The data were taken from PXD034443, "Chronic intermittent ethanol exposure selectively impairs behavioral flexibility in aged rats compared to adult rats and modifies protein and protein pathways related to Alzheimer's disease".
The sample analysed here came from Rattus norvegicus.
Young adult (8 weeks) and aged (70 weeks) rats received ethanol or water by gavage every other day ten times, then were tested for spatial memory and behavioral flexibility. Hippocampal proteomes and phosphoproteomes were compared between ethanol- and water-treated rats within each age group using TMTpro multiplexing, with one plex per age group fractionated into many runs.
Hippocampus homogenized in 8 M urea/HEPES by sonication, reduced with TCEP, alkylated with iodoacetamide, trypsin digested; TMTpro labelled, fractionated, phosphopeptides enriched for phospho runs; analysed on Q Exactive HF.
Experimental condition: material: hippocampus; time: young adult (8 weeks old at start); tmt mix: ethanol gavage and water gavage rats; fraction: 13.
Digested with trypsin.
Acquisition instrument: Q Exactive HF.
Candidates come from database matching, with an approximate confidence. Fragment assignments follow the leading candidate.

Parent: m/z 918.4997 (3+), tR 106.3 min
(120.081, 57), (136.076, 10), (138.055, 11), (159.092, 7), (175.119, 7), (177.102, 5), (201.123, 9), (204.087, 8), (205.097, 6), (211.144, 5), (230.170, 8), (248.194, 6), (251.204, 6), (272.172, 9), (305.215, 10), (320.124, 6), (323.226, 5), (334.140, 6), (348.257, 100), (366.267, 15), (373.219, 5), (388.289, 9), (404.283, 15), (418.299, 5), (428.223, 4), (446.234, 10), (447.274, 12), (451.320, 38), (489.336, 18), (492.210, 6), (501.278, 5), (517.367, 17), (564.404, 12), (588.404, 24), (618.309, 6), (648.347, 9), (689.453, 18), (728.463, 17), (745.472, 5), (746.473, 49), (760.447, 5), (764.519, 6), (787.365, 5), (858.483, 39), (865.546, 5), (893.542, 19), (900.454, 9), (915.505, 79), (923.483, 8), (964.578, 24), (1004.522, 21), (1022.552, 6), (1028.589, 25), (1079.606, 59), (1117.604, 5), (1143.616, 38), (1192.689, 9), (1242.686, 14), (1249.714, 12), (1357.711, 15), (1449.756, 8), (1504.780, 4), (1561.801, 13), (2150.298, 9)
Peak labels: {"immonium F": 120.08, "y_1+": 175.12, "internal GF-CO": 177.10, "internal GF": 205.10, "internal PL": 211.14, "y_2+": 272.17, "tag ion": 305.22, "internal GFD": 320.12, "internal FAD": 334.14, "y_3+": 373.22, "b_1+": 404.28, "y_4+": 501.28, "b_2+": 517.37, "b_3+": 588.40, "y_5+": 648.35, "b_4+": 689.45, "b_5-H2O+": 728.46, "b_5+": 746.47, "y_7+": 858.48, "a_6+": 865.55, "b_6+": 893.54, "y_8+": 915.51, "b_7+": 964.58, "y_18++": 1004.52, "y_9+": 1028.59, "b_8+": 1079.61, "y_10+": 1143.62, "b_9+": 1192.69, "y_11+": 1242.69, "b_10+": 1249.71, "y_12+": 1357.71, "y_13+": 1504.78, "y_14+": 1561.80}
Leading candidate: [TMTpro]-VIATGFADLGFDVDIGPLFQTPR - almost certain, 99%
Formula: C122[13C]7H198N28[15N]2O36
Error: +0.4 ppm
Matched intensity: 64%
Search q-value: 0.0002
Observed mass: 2752.477 Da